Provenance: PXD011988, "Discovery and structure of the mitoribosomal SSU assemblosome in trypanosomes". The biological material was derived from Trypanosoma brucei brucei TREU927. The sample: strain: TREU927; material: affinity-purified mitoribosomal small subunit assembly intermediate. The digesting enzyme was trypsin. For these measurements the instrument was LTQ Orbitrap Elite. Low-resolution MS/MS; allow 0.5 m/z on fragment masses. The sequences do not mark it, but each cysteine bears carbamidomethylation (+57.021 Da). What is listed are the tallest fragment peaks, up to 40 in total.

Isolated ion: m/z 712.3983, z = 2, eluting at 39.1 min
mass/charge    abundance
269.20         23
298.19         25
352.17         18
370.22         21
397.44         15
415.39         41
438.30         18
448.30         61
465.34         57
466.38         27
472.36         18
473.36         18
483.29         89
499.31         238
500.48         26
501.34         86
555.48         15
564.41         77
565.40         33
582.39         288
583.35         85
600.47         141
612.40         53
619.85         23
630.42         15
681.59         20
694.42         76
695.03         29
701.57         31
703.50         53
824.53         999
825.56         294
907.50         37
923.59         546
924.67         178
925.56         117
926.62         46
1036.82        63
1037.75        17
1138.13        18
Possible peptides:
  GQTTIVPDIPQVR (confident)
Theoretical neutral mass: 1422.7831 Da; Explained intensity: 83%; Taxon: Trypanosoma brucei
Fragment ions: b3-H2O+ (269.20), b4-H2O+ (370.22), a5+ (473.36), b5-H2O+ (483.29), y4+ (499.31), y4+ M+1 (500.48), b5+ (501.34), b6-H2O+ (582.39), b6+ (600.47), y5+ (612.40), y11++ (619.85), precursor-H2O++ (703.50), y7+ (824.53), y7+ M+1 (825.56), b9-H2O+ (907.50), y8+ (923.59), y8+ M+1 (924.67), b9+ (925.56), b9+ M+1 (926.62), y9+ (1036.82), y9+ M+1 (1037.75)